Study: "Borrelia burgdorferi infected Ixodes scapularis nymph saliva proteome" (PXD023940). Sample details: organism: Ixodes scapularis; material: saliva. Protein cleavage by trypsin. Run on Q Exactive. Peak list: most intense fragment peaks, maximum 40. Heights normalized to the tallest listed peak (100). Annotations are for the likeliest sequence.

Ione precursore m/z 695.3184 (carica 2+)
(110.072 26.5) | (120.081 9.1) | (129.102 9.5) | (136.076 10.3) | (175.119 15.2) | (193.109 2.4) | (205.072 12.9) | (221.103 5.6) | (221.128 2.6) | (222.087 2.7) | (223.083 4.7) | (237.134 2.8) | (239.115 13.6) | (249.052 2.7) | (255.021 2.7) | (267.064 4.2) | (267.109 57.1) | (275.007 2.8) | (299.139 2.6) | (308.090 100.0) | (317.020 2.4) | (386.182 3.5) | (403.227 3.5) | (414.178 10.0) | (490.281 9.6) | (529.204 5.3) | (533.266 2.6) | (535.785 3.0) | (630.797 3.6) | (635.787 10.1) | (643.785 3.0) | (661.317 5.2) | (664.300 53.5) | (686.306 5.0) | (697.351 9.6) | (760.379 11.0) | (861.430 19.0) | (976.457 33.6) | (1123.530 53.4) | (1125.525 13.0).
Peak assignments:
| m/z | ion |
|---|---|
| 110.07 | Imm-H |
| 120.08 | Imm-F |
| 175.12 | y1 |
| 239.12 | a2 |
| 267.11 | b2 |
| 386.18 | a3 |
| 403.23 | y3 |
| 414.18 | b3 |
| 529.20 | b4 |
| 630.80 | y10 2+ |
| 661.32 | y5 |
| 686.31 | precursor-H2O 2+ |
| 760.38 | y6 |
| 861.43 | y7 |
| 976.46 | y8 |
| 1123.53 | y9 |
Possible sequences:
* [+27.9949]-THFDTVEEVER (confidence 0.80)
* T[+27.9949]HFDTVEEVER (confidence 0.05)
Protein: Secreted cystatin, putative (8053082, B7PKZ0)
Protein positions: 57-67
Species: Ixodes scapularis
Observed mass: 1388.622 Da